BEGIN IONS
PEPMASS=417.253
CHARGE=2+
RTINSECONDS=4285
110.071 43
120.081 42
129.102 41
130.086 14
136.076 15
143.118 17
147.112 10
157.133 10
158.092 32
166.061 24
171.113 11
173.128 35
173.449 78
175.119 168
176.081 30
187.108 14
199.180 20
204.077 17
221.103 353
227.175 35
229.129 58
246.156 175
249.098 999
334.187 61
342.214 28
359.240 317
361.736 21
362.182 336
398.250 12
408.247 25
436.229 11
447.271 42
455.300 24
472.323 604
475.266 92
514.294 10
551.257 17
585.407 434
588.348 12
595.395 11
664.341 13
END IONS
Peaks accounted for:
- 175.12: y1
- 246.16: y2
- 359.24: y3
- 472.32: y4
- 585.41: y5
- 361.74: y6++
- 249.10: b2
- 362.18: b3
- 475.27: b4
- 588.35: b5
- 158.09: y1-NH3
- 229.13: y2-NH3
- 342.21: y3-NH3
- 455.30: y4-NH3
- 221.10: a2
- 334.19: a3
- 447.27: a4
- 408.25: p-H2O++
- 199.18: int. LI-CO
- 227.18: int. LI
- 110.07: imm H
Suggested sequence: (pyro)-QHLIIAR
Confidence in the match: 99%
Mods: cyclisation to pyroglutamate on the N-terminus | Cleavages seen: 6 of 6 | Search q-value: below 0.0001 | Residues whose order the peaks leave open: none

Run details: Protein cleavage by trypsin. Spectra were acquired on Orbitrap Fusion.